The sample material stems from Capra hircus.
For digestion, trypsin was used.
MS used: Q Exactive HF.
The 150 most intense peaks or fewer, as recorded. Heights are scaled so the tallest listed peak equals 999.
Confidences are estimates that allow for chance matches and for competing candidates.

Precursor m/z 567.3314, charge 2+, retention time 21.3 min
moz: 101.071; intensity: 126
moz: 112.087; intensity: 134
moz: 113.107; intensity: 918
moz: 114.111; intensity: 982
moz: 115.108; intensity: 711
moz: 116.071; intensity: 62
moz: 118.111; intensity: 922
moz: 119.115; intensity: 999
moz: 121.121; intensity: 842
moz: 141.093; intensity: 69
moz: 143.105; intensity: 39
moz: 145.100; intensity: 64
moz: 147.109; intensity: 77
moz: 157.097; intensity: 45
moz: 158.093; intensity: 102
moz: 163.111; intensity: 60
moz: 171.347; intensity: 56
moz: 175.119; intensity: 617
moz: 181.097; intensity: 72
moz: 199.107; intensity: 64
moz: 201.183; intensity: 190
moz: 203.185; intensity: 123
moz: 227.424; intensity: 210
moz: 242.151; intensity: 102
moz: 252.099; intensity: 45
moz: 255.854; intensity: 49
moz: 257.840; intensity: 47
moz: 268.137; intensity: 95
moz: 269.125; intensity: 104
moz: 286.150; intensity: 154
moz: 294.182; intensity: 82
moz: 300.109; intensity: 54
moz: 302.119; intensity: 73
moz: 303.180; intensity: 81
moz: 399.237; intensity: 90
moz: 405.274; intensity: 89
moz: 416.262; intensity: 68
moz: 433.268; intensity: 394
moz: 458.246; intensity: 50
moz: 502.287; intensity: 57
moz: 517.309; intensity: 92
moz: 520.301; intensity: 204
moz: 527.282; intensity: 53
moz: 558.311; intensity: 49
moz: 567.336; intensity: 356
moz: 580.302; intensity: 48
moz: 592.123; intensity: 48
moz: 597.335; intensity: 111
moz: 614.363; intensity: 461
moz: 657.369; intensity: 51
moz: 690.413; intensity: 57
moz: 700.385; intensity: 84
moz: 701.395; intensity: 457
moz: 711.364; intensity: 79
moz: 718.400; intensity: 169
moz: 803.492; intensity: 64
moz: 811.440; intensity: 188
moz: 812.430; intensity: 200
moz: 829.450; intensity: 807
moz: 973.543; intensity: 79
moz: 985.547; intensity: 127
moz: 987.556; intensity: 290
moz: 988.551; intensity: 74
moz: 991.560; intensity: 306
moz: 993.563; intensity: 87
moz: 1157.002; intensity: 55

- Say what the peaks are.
  y1+ (175.12) | y2+ (303.18) | y3+ (416.26) | y4+ (517.31) | y5+ (614.36) | y6+ (701.40) | b1+ (433.27) | b2+ (520.30) | b4+ (718.40) | y1-NH3+ (158.09) | y2-NH3+ (286.15) | y3-NH3+ (399.24) | y5-NH3+ (597.34) | b2-H2O+ (502.29) | b4-H2O+ (700.39) | a1+ (405.27) | a4+ (690.41) | prec++ (567.34) | internal PT-H2O (181.10) | internal PT (199.11) | internal LQ (242.15) | Q immonium (101.07) | R-NH3 immonium (112.09) | reporter (113.11) | reporter (114.11) | reporter (115.11) | reporter (118.11) | reporter (119.12) | reporter (121.12)

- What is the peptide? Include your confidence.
  - [iTRAQ8plex]-QSPTLQR - almost certain

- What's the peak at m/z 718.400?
  Peak m/z 718.400 -> b4+: the first 4 residues (QSPT), charge 1+.

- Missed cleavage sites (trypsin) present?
  The peptide contains none.

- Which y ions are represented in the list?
  y1, y2, y3, y4, y5 and y6.

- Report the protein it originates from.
  Ubiquitin carboxyl-terminal hydrolase 14 (A0A8C2RNT7), residues 301 to 307; the same sequence is also encoded elsewhere (other genes: 4).